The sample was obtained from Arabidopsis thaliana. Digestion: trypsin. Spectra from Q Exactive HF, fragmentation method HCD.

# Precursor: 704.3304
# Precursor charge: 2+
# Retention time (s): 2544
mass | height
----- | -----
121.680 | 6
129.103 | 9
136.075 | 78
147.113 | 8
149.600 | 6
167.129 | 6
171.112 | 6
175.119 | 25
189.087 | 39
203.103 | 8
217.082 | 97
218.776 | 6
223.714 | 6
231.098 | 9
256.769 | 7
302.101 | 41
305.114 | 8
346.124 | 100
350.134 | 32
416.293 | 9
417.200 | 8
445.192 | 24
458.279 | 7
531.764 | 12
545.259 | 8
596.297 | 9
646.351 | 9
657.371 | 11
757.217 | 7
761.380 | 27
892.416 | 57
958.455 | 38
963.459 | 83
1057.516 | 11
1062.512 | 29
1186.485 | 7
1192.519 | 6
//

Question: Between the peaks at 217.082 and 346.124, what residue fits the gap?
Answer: The spacing of 129.042 matches glutamate (E), whose residue mass is 129.043.

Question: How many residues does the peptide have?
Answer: Peptide length = 12 residues.

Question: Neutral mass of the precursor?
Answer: The value is 1406.646 Da, the product of (m/z − 1.00728) and 2.

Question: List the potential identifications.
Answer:
1) SEEVAMDDDLKR [strong, 90%]

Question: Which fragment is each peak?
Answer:
m/z 346.12: b3
m/z 217.08: b2
m/z 963.46: y8
m/z 892.42: y7
m/z 189.09: a2
m/z 1062.51: y9
m/z 761.38: y6
m/z 175.12: y1
m/z 445.19: b4
m/z 531.76: y9++
m/z 596.30: y10++
m/z 646.35: y5
m/z 416.29: y3
m/z 417.20: a4
m/z 171.11: int. VA

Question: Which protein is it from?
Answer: RNA polymerase II C-terminal domain phosphatase-like 2 (CPL2, Q5YDB5), residues 607 to 618; the same sequence is also encoded elsewhere (other genes: 2).

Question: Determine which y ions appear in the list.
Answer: y1, y3, y5, y6, y7, y8, y9 and y10.

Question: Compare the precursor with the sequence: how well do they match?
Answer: The error is +8.2 ppm, given a calculated m/z of 704.3247.

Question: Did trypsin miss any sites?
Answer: 1 left uncut: after K11.